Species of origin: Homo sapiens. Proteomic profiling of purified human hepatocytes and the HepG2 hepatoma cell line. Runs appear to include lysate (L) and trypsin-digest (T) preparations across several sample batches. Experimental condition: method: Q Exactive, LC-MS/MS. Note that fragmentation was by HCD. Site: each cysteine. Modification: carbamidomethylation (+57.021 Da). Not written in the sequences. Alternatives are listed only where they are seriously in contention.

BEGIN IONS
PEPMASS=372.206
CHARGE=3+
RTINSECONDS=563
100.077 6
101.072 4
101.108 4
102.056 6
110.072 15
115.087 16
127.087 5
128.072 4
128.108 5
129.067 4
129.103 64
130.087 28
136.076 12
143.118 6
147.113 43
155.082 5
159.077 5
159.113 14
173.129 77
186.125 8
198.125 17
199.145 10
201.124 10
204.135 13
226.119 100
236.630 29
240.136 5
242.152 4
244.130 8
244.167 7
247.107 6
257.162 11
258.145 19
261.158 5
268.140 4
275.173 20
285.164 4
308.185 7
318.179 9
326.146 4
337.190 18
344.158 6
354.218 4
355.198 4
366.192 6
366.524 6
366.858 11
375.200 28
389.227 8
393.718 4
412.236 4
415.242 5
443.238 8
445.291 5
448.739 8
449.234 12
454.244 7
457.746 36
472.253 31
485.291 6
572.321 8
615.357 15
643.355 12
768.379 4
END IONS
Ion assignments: 147.113: y1+ +K, 204.135: y2+ +G, 261.158: y3+ +G, 318.179: y4+ +G, 375.200: y5+ +G, 472.253: y6+ +P, 236.630: y6++, 393.718: y9++ +RSA, 457.746: y10++ +Q, 201.124: b2+ +SI, 485.291: b4+ +QR, 572.321: b5+ +S, 643.355: b6+ +A, 129.103: y1-H2O+, 130.087: y1-NH3+, 186.125: y2-H2O+, 244.130: y3-NH3+, 448.739: y10-H2O++, 449.234: y10-NH3++, 173.129: a2+, 615.357: a6+, 366.524: prec-NH3+++, 127.087: int(PG-CO), 155.082: int(PG), 159.077: int(SA), 226.119: int(APG), 242.152: int(IQ), 326.146: int(PGGGG), 443.238: int(QRSA), 101.072: immonium Q, 101.108: immonium K
Assignment: SIQRSAPGGGGK - 0.99
Modified residues: none
Calculated mass: 1113.5891 Da
Residues whose order the peaks leave open: S1-I2